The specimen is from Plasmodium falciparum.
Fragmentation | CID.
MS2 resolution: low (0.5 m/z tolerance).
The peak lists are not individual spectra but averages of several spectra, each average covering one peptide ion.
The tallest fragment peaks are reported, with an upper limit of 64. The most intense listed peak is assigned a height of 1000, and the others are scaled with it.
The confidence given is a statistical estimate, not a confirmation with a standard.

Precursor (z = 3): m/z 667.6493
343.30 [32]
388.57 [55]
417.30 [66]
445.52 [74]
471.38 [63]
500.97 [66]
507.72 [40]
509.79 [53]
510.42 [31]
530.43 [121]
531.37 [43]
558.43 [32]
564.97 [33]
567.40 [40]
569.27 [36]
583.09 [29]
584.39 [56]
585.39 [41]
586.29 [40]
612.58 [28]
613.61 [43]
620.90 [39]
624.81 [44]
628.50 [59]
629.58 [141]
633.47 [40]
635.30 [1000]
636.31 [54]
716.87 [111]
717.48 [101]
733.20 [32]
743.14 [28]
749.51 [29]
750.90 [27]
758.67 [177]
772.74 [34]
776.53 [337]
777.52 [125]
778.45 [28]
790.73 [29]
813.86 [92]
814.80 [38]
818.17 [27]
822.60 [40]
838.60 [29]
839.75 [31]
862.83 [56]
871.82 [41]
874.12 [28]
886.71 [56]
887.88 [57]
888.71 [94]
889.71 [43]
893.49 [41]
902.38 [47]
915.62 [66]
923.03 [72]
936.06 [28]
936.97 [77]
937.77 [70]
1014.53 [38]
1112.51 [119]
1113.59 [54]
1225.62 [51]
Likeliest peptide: KMQT(ph)LWDEIMDINKR, very high
Elemental formula: C83H138N23O28PS2
Theoretical neutral mass: 1999.9261 Da
Intensity explained: 56%
Interpreted peaks: 417.30 [y3]; 445.52 [y7^2]; 471.38 [b4-98]; 507.72 [b8-98^2]; 530.43 [y4]; 531.37 [y4 M+1]; 567.40 [y9^2]; 569.27 [b4]; 584.39 [b5-98]; 635.30 [prec-98^3]; 716.87 [y11^2]; 758.67 [y12-98^2]; 776.53 [y6]; 777.52 [y6 M+1]; 822.60 [y13-98^2]; 936.97 [y14^2]; 1014.53 [b8-98]; 1112.51 [b8]; 1113.59 [b8 M+1]; 1225.62 [b9]